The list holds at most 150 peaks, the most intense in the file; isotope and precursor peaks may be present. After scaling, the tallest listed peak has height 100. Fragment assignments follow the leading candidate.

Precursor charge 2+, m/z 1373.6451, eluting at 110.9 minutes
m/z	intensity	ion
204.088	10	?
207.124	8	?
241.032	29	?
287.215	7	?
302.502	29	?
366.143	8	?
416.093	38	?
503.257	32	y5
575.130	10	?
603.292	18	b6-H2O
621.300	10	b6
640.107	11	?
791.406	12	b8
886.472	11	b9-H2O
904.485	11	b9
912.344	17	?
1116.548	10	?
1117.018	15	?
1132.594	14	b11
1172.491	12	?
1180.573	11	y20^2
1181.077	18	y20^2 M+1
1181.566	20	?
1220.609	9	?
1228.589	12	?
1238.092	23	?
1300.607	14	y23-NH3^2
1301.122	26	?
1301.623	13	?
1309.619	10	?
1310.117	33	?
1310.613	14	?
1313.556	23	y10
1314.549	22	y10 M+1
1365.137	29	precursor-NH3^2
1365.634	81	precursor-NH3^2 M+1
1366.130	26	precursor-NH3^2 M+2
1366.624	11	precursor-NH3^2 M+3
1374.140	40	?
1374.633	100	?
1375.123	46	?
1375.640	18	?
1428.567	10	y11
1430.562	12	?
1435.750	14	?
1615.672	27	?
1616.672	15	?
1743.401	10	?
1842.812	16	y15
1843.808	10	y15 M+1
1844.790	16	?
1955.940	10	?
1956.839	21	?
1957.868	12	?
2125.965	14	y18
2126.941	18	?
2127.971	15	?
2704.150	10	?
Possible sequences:
  EVGTPHGIILDSVDAAFIC(gsh)PGSSR: 40%
  something unlisted: 60%
Observed mass: 2745.276 Da

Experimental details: Sample from Homo sapiens. Conditions of this sample: method: label-free LC-MS/MS, Q Exactive HF-X. Digested with trypsin. The technique used to fragment the peptides was HCD.